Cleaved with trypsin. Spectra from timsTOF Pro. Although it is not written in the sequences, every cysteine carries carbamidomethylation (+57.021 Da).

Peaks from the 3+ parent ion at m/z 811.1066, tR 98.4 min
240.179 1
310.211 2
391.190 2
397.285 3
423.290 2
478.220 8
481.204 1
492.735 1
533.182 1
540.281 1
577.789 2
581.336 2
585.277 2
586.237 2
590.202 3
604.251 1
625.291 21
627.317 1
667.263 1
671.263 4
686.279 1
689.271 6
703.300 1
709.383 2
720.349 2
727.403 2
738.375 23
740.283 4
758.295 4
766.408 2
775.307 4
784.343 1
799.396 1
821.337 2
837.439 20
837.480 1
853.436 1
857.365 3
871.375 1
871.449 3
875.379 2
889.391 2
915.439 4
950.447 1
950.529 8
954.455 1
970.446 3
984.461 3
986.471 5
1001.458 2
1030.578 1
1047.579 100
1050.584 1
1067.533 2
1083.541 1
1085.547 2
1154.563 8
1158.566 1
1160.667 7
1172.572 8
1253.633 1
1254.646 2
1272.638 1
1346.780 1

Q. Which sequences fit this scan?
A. GILIGDGTGSDVSVIPLVLFSTDR (0.99)

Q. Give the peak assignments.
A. 391.190 -> y(3)+ | 478.220 -> y(4)+ | 625.291 -> y(5)+ | 738.375 -> y(6)+ | 837.439 -> y(7)+ | 950.529 -> y(8)+ | 1047.579 -> y(9)+ | 1160.667 -> y(10)+ | 1346.780 -> y(12)+ | 397.285 -> b(4)+ | 727.403 -> b(8)+ | 871.449 -> b(10)+ | 986.471 -> b(11)+ | 1085.547 -> b(12)+ | 1172.572 -> b(13)+ | 709.383 -> b(8)-H2O+ | 766.408 -> b(9)-H2O+ | 853.436 -> b(10)-H2O+ | 1067.533 -> b(12)-H2O+ | 1154.563 -> b(13)-H2O+ | 1253.633 -> b(14)-H2O+ | 310.211 -> internal-VIP

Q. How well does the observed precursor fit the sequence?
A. The calculated m/z comes out at 811.1075, for an error of -1.1 ppm.